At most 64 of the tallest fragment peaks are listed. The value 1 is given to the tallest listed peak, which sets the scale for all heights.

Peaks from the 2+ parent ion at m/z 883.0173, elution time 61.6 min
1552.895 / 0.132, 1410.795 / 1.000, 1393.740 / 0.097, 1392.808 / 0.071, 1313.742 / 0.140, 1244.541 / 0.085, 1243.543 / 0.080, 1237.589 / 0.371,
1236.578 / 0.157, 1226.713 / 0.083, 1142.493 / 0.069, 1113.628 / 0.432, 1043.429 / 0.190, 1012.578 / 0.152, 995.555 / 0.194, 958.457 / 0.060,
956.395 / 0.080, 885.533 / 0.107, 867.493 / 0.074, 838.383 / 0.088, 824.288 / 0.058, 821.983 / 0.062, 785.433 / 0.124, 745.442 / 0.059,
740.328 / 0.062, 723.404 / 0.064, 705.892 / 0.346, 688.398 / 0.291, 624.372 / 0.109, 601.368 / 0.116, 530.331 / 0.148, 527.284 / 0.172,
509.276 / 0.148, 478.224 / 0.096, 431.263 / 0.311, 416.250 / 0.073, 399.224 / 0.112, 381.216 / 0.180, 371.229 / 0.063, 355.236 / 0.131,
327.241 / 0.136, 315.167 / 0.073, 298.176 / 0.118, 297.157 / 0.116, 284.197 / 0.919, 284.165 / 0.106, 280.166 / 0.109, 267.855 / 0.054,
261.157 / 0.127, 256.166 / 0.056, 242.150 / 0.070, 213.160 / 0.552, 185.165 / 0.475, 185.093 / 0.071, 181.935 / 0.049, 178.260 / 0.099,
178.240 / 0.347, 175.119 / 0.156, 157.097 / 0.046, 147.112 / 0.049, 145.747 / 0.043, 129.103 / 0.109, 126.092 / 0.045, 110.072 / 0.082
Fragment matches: 126.092 -> imm(K(ac)-NH3) | 129.103 -> y1-H2O | 147.112 -> y1 | 157.097 -> internal PS-CO | 185.093 -> internal PS | 185.165 -> a2 | 213.160 -> b2 | 242.150 -> internal VAA | 261.157 -> y2 | 280.166 -> internal PSL-H2O | 284.197 -> b3 | 298.176 -> internal PSL | 327.241 -> a4 | 355.236 -> b4 | 399.224 -> internal PSLT | 431.263 -> y3 | 527.284 -> internal PSLTQ | 530.331 -> y4 | 601.368 -> y5 | 624.372 -> internal PVSAVK(+42.01) | 688.398 -> y6 | 867.493 -> y8-NH3 | 995.555 -> y9-NH3 | 1012.578 -> y9 | 1113.628 -> y10 | 1226.713 -> y11 | 1313.742 -> y12 | 1410.795 -> y13
Match: LVAAPSLTQPVSAVK(+42.01)NK
Reliability: high
Explained intensity: 61%; Precursor neutral mass: 1764.020 Da; Residues whose order the peaks leave open: L1-V2, Q9-V11

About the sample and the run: Biological source: Moorella thermoacetica ATCC 39073. Digestion was done with trypsin. Acquisition details: instrument Orbitrap Fusion Lumos, fragmentation HCD.